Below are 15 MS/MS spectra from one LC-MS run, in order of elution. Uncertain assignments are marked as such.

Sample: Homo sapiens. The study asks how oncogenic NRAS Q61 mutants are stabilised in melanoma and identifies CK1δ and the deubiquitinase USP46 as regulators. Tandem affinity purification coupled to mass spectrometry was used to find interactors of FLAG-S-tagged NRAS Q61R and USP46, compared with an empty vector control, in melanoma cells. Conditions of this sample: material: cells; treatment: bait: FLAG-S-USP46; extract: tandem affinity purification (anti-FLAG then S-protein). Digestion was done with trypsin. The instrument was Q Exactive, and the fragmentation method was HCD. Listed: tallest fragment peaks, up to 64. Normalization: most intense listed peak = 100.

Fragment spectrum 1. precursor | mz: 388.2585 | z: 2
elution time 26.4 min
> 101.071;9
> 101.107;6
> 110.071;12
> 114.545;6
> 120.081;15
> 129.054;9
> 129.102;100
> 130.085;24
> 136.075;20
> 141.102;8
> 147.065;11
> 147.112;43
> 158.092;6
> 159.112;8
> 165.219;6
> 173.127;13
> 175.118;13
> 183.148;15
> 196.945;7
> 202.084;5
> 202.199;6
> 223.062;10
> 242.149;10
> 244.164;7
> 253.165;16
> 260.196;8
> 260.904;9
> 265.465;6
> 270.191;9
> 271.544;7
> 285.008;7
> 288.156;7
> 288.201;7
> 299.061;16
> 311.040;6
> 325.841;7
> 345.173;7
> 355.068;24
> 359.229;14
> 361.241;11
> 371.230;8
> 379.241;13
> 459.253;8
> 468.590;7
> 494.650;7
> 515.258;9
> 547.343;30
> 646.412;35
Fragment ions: y(1) 147.112; y(2) 260.196; y(3) 361.241; y(5) 547.343; y(6) 646.412; y(1)-H2O 129.102; y(1)-NH3 130.085; a(1) 101.107; precursor-NH3^2 379.241; int(SVT) 288.156
Peptide candidates:
1) KVSVTLK with an M+1 precursor	99%
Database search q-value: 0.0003 | Species: Homo sapiens | Precursor neutral mass: 774.502 Da (M+1 peak) | Order taken from the database: S3-V4

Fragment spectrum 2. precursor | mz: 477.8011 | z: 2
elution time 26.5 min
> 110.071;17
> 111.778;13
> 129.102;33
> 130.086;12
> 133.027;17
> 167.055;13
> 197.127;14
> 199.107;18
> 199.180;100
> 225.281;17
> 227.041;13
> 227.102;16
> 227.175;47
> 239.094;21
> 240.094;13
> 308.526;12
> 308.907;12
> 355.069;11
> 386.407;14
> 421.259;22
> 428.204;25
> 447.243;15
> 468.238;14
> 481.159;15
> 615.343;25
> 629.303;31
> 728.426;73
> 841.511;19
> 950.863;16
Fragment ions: y(5) 615.343; y(6) 728.426; y(7) 841.511; y(7)^2 421.259; b(2) 227.175; y(1)-H2O 129.102; y(1)-NH3 130.086; a(2) 199.180
Peptide candidates:
1) IIIENKPK	70%
2) anything else	30%
Precursor neutral mass: 953.588 Da

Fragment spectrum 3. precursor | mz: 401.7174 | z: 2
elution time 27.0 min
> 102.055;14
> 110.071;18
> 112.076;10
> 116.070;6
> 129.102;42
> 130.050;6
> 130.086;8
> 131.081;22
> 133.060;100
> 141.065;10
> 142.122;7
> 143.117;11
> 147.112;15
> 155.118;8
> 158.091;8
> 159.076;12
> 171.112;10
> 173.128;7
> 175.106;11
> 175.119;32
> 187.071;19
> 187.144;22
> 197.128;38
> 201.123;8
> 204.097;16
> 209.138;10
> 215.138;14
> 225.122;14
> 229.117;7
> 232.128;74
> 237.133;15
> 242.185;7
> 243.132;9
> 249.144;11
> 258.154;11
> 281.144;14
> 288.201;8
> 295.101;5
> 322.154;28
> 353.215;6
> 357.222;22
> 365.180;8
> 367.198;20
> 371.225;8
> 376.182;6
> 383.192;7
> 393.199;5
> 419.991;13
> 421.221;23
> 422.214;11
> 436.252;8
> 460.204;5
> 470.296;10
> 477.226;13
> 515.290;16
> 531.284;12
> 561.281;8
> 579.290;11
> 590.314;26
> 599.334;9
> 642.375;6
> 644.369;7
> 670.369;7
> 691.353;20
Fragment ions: y(1) 133.060; y(2) 204.097; b(2) 242.185; b(3) 371.225; b(4) 470.296; b(5) 599.334; b(6) 670.369; y(2)-NH3 187.071; b(3)-H2O 353.215; a(6) 642.375; precursor-NH3^2 393.199; immonium E 102.055
Peptide candidates:
1) KLEVEAN	98%
Precursor error: -3.7 ppm | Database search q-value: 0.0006 | Species: Homo sapiens | Precursor neutral mass: 801.420 Da | Order taken from the database: K1-L2

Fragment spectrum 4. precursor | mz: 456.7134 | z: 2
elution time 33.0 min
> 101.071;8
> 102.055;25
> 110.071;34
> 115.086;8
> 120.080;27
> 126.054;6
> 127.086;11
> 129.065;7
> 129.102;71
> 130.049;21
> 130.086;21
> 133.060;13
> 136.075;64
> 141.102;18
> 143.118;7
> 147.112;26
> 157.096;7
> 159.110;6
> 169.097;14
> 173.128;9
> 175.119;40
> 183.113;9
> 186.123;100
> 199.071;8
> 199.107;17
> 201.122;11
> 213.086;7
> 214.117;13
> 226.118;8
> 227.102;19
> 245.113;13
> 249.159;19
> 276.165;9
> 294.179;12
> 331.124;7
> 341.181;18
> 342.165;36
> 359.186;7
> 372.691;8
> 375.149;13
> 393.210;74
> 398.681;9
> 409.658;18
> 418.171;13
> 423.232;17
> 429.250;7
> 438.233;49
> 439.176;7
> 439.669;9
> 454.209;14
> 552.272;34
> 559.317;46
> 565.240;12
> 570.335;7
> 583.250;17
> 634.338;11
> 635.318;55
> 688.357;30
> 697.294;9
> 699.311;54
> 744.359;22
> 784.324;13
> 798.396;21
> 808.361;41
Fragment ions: y(1) 175.119; y(2) 276.165; y(3) 423.232; y(4) 552.272; y(5) 699.311; b(2) 214.117; a(2) 186.123; immonium E 102.055; immonium F 120.080
Peptide candidates:
1) NVM[Oxidation]EFTR	99%
Precursor error: -5.3 ppm | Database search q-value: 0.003 | Species: Homo sapiens | Precursor neutral mass: 911.412 Da | Order taken from the database: N1-V2

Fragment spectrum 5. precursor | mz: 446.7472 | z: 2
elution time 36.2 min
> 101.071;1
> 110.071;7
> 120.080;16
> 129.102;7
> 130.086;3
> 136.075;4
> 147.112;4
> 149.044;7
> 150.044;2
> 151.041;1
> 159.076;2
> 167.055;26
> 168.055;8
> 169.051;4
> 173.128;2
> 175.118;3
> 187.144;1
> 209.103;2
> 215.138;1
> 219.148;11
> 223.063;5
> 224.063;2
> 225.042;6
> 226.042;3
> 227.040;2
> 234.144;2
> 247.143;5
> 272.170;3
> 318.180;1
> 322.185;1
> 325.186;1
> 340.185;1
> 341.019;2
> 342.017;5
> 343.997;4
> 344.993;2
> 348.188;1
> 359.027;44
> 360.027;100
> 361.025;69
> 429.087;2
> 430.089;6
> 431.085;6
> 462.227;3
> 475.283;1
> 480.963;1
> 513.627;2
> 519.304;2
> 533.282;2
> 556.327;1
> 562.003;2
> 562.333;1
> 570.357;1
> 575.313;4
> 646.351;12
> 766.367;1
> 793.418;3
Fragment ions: y(1) 147.112; y(2) 234.144; y(3) 348.188; y(4) 462.227; y(5) 575.313; y(6) 646.351; y(7) 793.418; b(2) 247.143; b(3) 318.180; y(1)-H2O 129.102; y(1)-NH3 130.086; a(2) 219.148; immonium F 120.080
Peptide candidates:
1) VFAINNSK	98%
Precursor error: -1.8 ppm | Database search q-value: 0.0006 | Species: Homo sapiens | Precursor neutral mass: 891.480 Da | Order taken from the database: none

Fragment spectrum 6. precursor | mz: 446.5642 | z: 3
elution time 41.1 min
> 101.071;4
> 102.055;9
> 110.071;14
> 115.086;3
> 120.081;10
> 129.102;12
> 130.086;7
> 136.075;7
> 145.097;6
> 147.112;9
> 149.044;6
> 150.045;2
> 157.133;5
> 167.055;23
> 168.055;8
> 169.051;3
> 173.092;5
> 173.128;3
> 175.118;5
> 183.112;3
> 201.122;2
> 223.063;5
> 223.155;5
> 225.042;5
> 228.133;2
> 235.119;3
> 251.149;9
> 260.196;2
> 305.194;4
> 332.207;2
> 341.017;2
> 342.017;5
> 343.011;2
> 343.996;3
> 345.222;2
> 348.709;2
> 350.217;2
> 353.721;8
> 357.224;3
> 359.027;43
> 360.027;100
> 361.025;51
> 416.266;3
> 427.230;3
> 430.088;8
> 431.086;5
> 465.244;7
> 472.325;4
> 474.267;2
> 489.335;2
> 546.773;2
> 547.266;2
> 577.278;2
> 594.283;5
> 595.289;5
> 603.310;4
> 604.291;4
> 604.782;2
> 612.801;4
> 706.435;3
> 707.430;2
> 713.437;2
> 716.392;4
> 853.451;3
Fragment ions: y(1) 175.118; y(3) 345.222; y(4) 474.267; y(5) 603.310; y(6) 716.392; y(7) 853.451; y(7)^2 427.230; y(10)^2 612.801; b(2) 228.133; y(9)-H2O^2 546.773; y(9)-NH3^2 547.266; immonium Q 101.071; immonium E 102.055; immonium H 110.071
Peptide candidates:
1) LNQEHLEELGR	90%
Precursor error: -2.1 ppm | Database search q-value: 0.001 | Species: Homo sapiens | Precursor neutral mass: 1336.671 Da | Order taken from the database: Q3-E4, L9-G10

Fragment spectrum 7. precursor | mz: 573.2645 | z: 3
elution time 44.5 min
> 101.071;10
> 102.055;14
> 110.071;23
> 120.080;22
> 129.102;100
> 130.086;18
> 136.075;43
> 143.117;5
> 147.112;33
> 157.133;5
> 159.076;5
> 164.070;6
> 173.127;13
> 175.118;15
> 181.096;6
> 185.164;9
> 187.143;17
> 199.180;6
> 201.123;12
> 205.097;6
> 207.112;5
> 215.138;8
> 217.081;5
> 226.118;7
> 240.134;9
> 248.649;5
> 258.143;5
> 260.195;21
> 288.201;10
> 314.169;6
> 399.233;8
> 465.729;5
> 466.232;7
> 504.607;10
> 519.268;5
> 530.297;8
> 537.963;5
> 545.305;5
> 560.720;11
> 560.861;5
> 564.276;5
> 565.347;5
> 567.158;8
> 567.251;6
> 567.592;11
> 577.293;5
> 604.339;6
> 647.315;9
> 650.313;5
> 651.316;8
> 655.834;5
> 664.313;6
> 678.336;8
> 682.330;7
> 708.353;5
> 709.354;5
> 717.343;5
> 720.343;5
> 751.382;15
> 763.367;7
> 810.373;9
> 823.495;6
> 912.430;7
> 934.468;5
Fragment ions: y(1) 147.112; y(2) 260.195; y(5) 647.315; y(6) 810.373; y(10)^2 655.834; y(11)^2 720.343; y(1)-H2O 129.102; y(1)-NH3 130.086; a(1) 164.070; precursor-H2O^3 567.251; precursor-NH3^3 567.592; immonium E 102.055; immonium Y 136.075
Peptide candidates:
1) [Formyl]-YSEKEDKYEEEIK	80%
2) YS[Formyl]EKEDKYEEEIK	10%
Species: Homo sapiens | Precursor neutral mass: 1716.772 Da

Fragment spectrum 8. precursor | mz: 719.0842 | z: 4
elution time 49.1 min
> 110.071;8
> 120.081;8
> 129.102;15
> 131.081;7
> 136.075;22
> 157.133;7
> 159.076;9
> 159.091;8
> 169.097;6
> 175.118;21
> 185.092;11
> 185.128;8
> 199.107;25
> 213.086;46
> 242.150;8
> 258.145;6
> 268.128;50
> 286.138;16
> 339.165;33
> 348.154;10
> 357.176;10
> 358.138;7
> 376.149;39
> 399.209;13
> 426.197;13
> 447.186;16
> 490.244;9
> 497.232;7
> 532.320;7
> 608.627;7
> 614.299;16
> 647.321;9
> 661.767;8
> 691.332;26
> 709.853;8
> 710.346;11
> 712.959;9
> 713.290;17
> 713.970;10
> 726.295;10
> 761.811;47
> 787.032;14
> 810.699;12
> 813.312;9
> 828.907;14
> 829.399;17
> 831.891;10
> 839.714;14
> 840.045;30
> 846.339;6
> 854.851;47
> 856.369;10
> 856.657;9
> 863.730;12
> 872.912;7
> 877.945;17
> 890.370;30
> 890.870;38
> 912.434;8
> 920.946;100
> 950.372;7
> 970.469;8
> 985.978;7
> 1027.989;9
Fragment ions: y(1) 175.118; y(3) 399.209; y(14)^2 828.907; y(16)^2 920.946; y(16)^3 614.299; y(17)^2 970.469; y(17)^3 647.321; y(18)^2 1027.989; y(21)^3 787.032; y(22)^3 810.699; y(23)^3 839.714; b(2) 199.107; b(3) 286.138; b(4) 357.176; y(16)-NH3^2 912.434; b(3)-H2O 268.128; b(4)-H2O 339.165; b(5)-H2O 426.197; b(6)-H2O 497.232; a(3) 258.145; immonium H 110.071; immonium F 120.081; y(23)^3 iso1 840.045
Peptide candidates:
1) [Formyl]-VASASAGSC[Carbamidomethyl]DVPSPFNHRPGSHLDSHR	40%
2) anything else	60%
Precursor neutral mass: 2872.308 Da

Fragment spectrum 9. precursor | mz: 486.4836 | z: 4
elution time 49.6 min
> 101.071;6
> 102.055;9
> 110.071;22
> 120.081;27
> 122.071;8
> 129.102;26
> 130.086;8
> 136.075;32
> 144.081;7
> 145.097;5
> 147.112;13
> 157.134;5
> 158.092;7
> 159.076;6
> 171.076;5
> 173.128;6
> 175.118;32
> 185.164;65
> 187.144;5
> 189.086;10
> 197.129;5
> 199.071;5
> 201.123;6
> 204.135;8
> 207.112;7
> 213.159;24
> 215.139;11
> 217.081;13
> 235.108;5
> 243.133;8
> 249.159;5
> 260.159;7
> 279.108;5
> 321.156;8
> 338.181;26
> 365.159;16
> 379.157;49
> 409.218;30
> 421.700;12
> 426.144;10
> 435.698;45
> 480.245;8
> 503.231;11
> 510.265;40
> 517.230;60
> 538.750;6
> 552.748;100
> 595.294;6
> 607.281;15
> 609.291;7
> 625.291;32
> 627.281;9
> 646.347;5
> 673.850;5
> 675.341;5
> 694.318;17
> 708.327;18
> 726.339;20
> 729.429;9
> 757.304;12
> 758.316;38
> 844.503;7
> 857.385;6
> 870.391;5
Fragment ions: y(1) 175.118; y(2) 338.181; y(3) 409.218; y(4) 510.265; y(5) 625.291; y(6) 726.339; b(3) 426.144; b(6) 757.304; b(6)^2 379.157; b(7) 870.391; b(7)^2 435.698; b(8)^2 517.230; b(9)^2 552.748; b(10)^2 609.291; y(1)-NH3 158.092; y(2)-NH3 321.156; y(5)-H2O 607.281; y(6)-H2O 708.327; int(IT-CO) 187.144; int(TD-CO) 189.086; int(IT-H2O) 197.129; int(TD-H2O) 199.071; int(YA-CO) 207.112; int(IT) 215.139; int(TD) 217.081; int(YA) 235.108; immonium E 102.055; immonium H 110.071; immonium Y 136.075
Peptide candidates:
1) [Formyl]-HEMPPHIYAITDTAYR	90%
Precursor error: +0.5 ppm | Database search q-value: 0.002 | Species: Homo sapiens | Precursor neutral mass: 1941.905 Da | Order taken from the database: H1-M3, P4-H6

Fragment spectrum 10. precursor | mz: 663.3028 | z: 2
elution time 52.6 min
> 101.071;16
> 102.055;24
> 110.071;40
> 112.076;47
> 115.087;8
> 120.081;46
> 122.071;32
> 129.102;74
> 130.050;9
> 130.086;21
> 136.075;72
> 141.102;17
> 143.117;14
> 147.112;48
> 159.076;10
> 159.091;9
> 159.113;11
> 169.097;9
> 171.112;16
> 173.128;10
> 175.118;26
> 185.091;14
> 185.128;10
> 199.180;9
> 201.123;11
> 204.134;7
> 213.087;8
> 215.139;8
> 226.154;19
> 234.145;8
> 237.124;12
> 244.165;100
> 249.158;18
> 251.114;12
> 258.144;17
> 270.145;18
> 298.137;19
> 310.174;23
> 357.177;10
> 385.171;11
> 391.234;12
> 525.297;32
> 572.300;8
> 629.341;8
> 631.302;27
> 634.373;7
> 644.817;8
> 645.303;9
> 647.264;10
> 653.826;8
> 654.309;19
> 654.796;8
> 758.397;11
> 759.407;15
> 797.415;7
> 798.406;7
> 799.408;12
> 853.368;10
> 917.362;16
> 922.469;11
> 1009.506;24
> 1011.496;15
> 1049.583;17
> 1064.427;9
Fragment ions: none
Peptide candidates: no confident match
Precursor neutral mass: 1324.591 Da

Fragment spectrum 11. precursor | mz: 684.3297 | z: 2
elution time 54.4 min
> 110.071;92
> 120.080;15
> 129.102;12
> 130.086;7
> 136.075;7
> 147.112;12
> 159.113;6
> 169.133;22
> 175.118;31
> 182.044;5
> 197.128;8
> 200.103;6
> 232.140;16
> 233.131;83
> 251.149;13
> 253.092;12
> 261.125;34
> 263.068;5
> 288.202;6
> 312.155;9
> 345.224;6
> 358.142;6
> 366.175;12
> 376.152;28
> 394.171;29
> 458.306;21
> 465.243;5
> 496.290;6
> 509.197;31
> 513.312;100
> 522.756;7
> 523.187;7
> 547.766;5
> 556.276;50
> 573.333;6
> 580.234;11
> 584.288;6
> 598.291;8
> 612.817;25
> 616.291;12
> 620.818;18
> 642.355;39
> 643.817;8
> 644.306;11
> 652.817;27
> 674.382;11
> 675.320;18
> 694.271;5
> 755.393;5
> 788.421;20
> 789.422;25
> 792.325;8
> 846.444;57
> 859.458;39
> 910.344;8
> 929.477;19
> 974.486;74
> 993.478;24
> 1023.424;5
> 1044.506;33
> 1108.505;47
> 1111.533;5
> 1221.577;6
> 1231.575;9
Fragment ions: y(1) 175.118; y(2) 232.140; y(3) 345.224; y(4) 458.306; y(5) 573.333; y(6) 674.382; y(7) 788.421; y(8) 859.458; y(9) 974.486; y(10)^2 556.276; y(11)^2 612.817; b(3) 394.171; b(4) 509.197; b(5) 580.234; b(6) 694.271; b(8) 910.344; b(9) 1023.424; y(10)-NH3^2 547.766; a(3) 366.175; precursor-H2O^2 675.320; immonium H 110.071
Peptide candidates:
1) [Formyl]-DLHDANTDLIGR	85%
2) anything else	15%
Precursor error: -2.1 ppm | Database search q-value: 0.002 | Species: Homo sapiens | Precursor neutral mass: 1366.645 Da | Order taken from the database: none

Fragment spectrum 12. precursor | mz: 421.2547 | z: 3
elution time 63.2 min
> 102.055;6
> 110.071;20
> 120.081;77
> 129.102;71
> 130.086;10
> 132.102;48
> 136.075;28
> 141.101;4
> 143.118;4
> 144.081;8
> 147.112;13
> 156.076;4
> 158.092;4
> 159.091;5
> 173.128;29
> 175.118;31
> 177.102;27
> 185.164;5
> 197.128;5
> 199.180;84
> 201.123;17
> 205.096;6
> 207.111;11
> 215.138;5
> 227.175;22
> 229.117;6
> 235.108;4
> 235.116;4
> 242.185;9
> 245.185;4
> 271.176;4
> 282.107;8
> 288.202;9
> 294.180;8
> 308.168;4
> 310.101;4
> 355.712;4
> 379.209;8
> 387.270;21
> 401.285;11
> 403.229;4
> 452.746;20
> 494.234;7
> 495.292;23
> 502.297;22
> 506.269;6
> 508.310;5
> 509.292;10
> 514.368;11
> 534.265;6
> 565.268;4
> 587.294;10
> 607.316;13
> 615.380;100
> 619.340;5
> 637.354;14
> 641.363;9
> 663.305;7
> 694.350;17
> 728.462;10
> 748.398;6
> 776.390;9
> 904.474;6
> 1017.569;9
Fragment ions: y(1) 132.102; y(2) 245.185; b(2) 242.185; b(8)^2 452.746; b(9) 1017.569; b(9)^2 509.292; y(2)-H2O 227.175; immonium E 102.055; immonium H 110.071
Peptide candidates:
1) LKLEPHEGLLL	65%
2) anything else	35%
Precursor neutral mass: 1260.742 Da

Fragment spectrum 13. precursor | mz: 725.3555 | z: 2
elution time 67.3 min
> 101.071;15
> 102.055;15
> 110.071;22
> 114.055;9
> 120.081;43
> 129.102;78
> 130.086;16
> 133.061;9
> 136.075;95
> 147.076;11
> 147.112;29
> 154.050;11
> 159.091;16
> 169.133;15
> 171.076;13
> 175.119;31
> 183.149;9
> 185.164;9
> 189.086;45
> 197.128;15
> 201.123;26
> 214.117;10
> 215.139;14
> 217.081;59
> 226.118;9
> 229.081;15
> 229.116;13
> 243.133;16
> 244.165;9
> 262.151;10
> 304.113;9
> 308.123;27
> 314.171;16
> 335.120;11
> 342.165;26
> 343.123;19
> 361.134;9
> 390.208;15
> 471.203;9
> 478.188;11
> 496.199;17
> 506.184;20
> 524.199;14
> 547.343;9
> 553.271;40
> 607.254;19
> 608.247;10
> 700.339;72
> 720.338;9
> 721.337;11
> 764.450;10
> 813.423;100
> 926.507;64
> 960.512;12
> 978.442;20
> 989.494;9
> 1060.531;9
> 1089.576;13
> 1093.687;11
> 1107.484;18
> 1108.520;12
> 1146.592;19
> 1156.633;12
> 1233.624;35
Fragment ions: y(1) 175.119; y(2) 262.151; y(3) 390.208; y(4) 553.271; y(5) 700.339; y(6) 813.423; y(7) 926.507; y(8) 1089.576; y(9) 1146.592; y(10) 1233.624; b(2) 217.081; b(3) 304.113; b(4) 361.134; b(5) 524.199; b(4)-H2O 343.123; b(5)-H2O 506.184; a(2) 189.086; a(5) 496.199; int(SGY) 308.123; immonium Q 101.071; immonium E 102.055; immonium F 120.081; immonium Y 136.075
Peptide candidates:
1) SESGYILFYQSR	99%
Precursor error: +2.0 ppm | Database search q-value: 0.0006 | Precursor neutral mass: 1448.696 Da | Order taken from the database: S1-E2

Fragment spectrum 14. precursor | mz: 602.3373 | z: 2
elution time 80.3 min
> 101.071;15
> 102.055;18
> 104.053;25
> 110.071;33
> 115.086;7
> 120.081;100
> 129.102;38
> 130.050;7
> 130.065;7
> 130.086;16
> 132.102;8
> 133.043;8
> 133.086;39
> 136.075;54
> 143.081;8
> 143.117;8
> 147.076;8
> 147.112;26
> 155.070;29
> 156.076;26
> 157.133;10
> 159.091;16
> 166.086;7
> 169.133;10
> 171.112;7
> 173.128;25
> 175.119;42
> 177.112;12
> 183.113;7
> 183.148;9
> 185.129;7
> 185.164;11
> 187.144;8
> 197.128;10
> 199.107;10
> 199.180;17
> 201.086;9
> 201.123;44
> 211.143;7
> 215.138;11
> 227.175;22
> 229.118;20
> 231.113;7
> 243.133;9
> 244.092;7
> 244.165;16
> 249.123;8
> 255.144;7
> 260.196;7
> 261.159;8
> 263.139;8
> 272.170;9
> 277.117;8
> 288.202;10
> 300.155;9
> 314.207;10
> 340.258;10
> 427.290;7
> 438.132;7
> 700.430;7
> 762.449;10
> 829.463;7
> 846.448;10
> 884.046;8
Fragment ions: b(2) 201.123; b(3) 314.207; b(4) 427.290; b(2)-H2O 183.113; a(2) 173.128; immonium Q 101.071; immonium M 104.053
Peptide candidates:
1) TVLLLADQMIS	30%
2) anything else	70%
Precursor neutral mass: 1202.660 Da

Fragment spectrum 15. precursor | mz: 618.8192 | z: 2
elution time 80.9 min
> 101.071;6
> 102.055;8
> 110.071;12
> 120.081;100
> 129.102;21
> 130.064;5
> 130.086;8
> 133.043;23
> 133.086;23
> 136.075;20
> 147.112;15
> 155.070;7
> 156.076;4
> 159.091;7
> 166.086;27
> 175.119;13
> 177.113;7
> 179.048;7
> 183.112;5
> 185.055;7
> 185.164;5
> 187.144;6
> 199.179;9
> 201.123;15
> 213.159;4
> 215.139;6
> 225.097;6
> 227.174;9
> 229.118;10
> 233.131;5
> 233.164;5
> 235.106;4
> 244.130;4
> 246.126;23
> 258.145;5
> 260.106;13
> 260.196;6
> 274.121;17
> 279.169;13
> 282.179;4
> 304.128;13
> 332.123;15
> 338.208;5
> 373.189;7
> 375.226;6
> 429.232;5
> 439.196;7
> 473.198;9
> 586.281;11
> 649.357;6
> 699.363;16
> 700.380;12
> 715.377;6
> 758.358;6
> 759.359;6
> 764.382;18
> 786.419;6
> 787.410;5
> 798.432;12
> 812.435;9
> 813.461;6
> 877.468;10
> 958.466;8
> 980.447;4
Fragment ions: y(1) 166.086; y(2) 279.169; y(3) 439.196; b(4) 473.198; b(5) 586.281; b(6) 699.363; b(7) 798.432; b(8) 958.466; int(IVC[Carbamidomethyl]) 373.189; immonium F 120.081; immonium C(cam) 133.043
Peptide candidates:
1) DNKDLIVC[Carbamidomethyl]LF	99%
Precursor error: +1.5 ppm | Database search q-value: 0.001 | Species: Homo sapiens | Precursor neutral mass: 1235.624 Da | Order taken from the database: D1-D4